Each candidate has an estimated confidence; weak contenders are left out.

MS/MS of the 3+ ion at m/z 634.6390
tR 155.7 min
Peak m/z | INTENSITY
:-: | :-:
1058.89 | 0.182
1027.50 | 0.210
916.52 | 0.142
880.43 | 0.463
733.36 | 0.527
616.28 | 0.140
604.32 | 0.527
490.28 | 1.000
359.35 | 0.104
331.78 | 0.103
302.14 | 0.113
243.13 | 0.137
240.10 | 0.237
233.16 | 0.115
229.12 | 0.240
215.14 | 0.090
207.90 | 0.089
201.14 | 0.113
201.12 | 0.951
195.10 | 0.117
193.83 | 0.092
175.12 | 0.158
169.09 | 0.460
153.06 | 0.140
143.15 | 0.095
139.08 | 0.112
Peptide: DIEQFIEFFENPAFR (0.99)
Molecular formula: C90H124N20O26 | Calculated mass: 1900.8996 Da | Precursor error: -2.3 ppm | Share of listed intensity explained: 65% | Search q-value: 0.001 | Source protein: Elongator complex protein 3 (MEDL_9149, A0A8S3QB88) | Neutral mass: 1900.895 Da | Order taken from the database: D1-I2, E3-E7, P12-F14
Fragment assignments: y1 = 175.12; a2 = 201.12; internal IE-28 = 215.14; b2 = 229.12; internal IE = 243.13; y4 = 490.28; y5 = 604.32; y6 = 733.36; y7 = 880.43; y8 = 1027.50

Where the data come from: Source organism: Mytilus edulis. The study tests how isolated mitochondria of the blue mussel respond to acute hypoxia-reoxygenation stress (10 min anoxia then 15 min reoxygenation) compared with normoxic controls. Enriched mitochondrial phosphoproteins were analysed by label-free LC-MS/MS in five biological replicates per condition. Conditions of this sample: material: digestive gland mitochondria; extract: phosphoprotein enrichment; treatment: normoxic control. Proteolysis was carried out with trypsin. Spectra from Q Exactive.